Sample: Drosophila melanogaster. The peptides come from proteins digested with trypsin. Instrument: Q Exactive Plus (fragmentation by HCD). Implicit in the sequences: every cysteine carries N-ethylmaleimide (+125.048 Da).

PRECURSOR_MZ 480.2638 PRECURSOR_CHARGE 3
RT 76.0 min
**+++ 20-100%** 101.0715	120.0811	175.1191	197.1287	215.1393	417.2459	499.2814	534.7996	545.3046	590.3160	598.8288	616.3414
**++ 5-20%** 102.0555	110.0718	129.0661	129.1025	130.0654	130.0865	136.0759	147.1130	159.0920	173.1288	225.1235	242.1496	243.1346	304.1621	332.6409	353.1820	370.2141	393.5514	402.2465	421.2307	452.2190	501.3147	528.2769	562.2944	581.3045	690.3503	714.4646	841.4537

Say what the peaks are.
175.1191,y1+
402.2465,y3+
501.3147,y4+
616.3414,y5+
841.4537,y7+
421.2307,y7++
499.2814,y8++
534.7996,y9++
598.8288,y10++
243.1346,b2+
590.3160,y10-NH3++
225.1235,b2-H2O+
353.1820,b3-H2O+
581.3045,b5-NH3+
102.0555,a1+
215.1393,a2+
242.1496,int(LQ)
101.0715,Q immonium

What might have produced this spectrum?
ELQARPQDVNIR [very strong, 99%]

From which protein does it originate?
E3 SUMO-protein ligase RanBP2 (Nup358, A0A0B4K7J2), residues 171 to 182.